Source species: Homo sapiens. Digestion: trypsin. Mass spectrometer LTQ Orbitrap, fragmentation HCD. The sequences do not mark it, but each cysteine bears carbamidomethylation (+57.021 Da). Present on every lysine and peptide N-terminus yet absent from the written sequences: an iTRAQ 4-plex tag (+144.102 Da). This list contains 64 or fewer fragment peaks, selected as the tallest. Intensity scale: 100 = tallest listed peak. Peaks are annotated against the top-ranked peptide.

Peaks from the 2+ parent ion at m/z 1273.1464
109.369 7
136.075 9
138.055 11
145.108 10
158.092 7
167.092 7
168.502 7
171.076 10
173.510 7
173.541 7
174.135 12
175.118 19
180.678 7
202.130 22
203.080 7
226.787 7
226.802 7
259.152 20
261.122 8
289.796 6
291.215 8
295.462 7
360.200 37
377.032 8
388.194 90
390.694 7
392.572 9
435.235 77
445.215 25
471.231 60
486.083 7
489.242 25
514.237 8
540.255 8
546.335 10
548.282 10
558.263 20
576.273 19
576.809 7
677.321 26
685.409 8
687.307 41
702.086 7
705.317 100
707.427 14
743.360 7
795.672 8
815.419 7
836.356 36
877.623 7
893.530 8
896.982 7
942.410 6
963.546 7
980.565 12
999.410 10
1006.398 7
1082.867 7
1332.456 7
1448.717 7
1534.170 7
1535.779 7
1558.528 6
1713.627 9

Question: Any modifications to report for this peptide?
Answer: Nope.

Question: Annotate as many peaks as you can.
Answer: 136.08 (imm Y), 145.11 (intact tag), 158.09 (y1-NH3), 174.14 (a1), 175.12 (y1), 202.13 (b1), 259.15 (b2), 261.12 (internal-PY), 360.20 (a3), 388.19 (b3), 435.24 (y3), 471.23 (b4-H2O), 489.24 (b4), 546.34 (internal-SSVK), 548.28 (a5), 558.26 (b5-H2O), 576.27 (b5), 677.32 (a6), 687.31 (b6-H2O), 705.32 (b6), 707.43 (y4), 836.36 (b7), 893.53 (y6), 980.57 (y7), 999.41 (b8)

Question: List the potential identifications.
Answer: GGETSEMYLIQPDSSVKPYR
Estimated confidence: high
Next best: none found

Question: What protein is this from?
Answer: Fibrinogen beta chain (FGB, P02675), residues 248 to 267.

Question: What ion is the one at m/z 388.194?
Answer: Peak m/z 388.194 -> b3: the first 3 residues (GGE), charge 1+.